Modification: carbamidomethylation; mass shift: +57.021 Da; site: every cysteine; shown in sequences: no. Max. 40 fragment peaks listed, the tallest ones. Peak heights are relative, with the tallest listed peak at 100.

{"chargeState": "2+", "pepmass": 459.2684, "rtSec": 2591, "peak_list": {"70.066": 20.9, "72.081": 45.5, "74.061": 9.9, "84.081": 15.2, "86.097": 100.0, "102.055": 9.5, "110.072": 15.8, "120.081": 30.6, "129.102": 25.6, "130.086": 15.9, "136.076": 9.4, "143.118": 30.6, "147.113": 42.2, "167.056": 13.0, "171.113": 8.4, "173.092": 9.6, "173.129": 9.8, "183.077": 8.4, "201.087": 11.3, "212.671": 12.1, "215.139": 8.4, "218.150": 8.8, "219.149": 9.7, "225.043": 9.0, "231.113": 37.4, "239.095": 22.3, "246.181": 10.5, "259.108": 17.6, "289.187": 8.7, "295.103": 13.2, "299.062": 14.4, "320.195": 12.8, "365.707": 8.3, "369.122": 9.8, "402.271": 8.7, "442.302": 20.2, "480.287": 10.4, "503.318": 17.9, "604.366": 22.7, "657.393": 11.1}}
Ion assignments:
147.113  y1 +K
218.150  y2 +A
289.187  y3 +A
402.271  y4 +L
503.318  y5 +T
604.366  y6 +T
201.087  b2 +EA
129.102  y1-H2O
130.086  y1-NH3
183.077  b2-H2O
102.055  a1
173.092  a2
74.061  imm(T)
84.081  imm(K-NH3)
86.097  imm(L/I)
Best hit: EALTTLAAK, probability 0.99
Formula: C40H72N10O14
Calculated monoisotopic mass: 916.5229 Da
Error: -0.8 ppm
Bond coverage: 7 of 8
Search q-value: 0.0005
From protein: Translocase of outer membrane 40 kDa subunit (CNAG_03931, J9VJ56)
Protein's organism: Cryptococcus neoformans

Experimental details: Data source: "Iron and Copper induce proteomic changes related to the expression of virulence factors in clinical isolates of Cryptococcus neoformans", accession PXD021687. Sample: Cryptococcus neoformans VNI. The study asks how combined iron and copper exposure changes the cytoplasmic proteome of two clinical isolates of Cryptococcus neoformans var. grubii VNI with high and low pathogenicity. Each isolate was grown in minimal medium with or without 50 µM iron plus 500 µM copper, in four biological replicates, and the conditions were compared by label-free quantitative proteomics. Sample conditions: strain: clinical isolate 2807 (VNI); material: cytoplasmic protein extract of yeast cells; medium: minimal medium. Proteins were proteolysed with trypsin. Tandem mass spectra were obtained on Q Exactive HF.